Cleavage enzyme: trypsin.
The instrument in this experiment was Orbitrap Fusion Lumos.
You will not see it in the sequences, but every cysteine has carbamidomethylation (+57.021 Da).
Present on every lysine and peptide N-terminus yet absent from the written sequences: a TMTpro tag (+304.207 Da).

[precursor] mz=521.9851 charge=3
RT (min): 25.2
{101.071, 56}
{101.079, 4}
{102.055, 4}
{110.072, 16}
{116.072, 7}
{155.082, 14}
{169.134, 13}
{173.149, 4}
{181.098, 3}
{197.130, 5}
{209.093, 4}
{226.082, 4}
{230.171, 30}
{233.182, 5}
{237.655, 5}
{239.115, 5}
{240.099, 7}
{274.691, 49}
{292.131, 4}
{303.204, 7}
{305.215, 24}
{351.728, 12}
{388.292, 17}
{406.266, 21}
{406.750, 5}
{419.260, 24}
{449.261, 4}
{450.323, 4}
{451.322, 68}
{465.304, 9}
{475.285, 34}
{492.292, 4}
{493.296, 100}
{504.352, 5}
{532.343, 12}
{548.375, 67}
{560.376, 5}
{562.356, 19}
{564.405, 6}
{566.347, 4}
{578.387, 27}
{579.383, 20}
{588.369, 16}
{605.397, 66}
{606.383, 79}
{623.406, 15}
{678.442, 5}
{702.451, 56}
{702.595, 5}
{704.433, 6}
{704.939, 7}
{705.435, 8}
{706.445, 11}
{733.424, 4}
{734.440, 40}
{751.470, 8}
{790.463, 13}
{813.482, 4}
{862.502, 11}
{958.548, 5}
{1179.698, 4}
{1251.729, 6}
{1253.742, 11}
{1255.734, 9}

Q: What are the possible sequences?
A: TSLQQPGPK
Probability correct: 99%

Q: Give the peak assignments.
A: b2 = 493.296 | b3 = 606.383 | y1 = 451.322 | y2 = 548.375 | y3 = 605.397 | Q immonium = 101.071 | y4 = 702.451 | y2^2 = 274.691 | b4 = 734.440 | b2-18 = 475.285 | a3 = 578.387 | intact tag = 305.215 | b1 = 406.266 | b3-18 = 588.369 | int. PG = 155.082 | y4^2 = 351.728 | b5 = 862.502 | a4 = 706.445 | a2 = 465.304 | y3^2 = 303.204 | y5-17 = 813.482